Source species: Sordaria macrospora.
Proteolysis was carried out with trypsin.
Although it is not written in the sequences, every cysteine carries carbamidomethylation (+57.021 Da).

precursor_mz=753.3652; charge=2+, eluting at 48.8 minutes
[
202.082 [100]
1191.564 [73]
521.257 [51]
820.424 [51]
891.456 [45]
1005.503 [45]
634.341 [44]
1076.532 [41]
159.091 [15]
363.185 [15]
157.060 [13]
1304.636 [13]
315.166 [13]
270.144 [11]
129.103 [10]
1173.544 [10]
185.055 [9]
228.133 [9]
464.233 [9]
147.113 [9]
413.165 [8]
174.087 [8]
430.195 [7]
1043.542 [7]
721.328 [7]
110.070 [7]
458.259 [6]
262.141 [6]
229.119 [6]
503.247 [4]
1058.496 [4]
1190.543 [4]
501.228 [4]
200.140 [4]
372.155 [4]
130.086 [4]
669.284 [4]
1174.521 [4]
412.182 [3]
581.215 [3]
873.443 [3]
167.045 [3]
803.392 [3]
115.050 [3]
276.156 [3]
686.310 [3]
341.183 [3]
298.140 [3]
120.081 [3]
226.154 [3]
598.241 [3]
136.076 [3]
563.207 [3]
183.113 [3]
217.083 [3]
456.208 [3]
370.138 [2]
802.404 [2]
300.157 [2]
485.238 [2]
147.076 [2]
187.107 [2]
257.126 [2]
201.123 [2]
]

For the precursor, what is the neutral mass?
Applying (m/z − 1.00728) × 2 yields 1504.716 Da.

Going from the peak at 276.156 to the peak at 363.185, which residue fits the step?
With a residue mass of 87.032, serine (S) matches the gap of 87.029.

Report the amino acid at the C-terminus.
K (lysine).

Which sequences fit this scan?
- SNLDANAWLGTSEK (confidence 0.99)

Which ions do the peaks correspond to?
ion	m/z
y1-H2O	129.10
y1-NH3	130.09
y1	147.11
immonium W	159.09
a2	174.09
b2-NH3	185.06
int. NL-CO	200.14
int. LD-CO	201.12
b2	202.08
int. SE	217.08
int. NL	228.13
int. LD	229.12
int. ANA	257.13
y2	276.16
b3-NH3	298.14
int. LDA	300.16
b3	315.17
y3	363.19
b4-H2O	412.18
b4-NH3	413.17
b4	430.20
y4	464.23
b5	501.23
y9²⁺	503.25
y5	521.26
b6-NH3	598.24
y6	634.34
b7-NH3	669.28
b7	686.31
y7-H2O	802.40
y7-NH3	803.39
y7	820.42
y8-H2O	873.44
y8	891.46
y9	1005.50
y10	1076.53
y11-H2O	1173.54
y11-NH3	1174.52
y11	1191.56
y12	1304.64

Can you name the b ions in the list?
b2, b3, b4, b5 and b7.

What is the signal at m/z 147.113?
At m/z 147.113: y1, corresponding to the last residue (K), charge 1+.

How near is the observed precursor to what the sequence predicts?
m/z calculated: 753.3652. Resulting error: 0.0 ppm.